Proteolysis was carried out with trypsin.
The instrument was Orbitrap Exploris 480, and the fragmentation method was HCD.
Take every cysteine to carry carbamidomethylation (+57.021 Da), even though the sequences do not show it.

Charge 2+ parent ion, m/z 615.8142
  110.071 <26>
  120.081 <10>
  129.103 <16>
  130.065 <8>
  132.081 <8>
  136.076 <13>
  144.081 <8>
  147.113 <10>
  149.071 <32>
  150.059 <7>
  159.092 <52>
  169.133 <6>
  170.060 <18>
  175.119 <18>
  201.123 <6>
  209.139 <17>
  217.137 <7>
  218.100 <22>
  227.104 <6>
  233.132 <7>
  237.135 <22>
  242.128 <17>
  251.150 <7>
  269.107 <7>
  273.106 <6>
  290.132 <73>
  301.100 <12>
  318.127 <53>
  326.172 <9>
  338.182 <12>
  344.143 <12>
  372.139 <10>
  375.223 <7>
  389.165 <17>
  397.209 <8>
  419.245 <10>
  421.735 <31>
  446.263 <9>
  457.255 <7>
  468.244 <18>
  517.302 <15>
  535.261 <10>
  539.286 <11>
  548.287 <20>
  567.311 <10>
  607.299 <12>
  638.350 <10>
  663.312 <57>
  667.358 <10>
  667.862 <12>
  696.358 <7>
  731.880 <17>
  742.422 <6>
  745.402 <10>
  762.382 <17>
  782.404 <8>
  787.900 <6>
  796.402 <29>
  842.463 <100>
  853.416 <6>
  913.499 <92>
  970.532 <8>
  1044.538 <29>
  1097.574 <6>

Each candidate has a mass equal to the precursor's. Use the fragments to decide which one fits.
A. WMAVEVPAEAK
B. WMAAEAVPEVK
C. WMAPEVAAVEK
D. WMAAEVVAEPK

Option C, WMAPEVAAVEK.

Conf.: confident
Interpreted peaks:
y8	842.463
y9	913.499
a2	290.132
b2	318.127
imm. W	159.092
y8++	421.735
y10	1044.538
internal PEVAA	468.244
b3	389.165
y1-H2O	129.103
y5	517.302
p-NH3++	607.299
internal PEVAAV	567.311
y7	745.402
y1	147.113
internal PEV	326.172
y4	446.263
internal APEV	397.209
y9++	457.255
y3	375.223
internal PE	227.104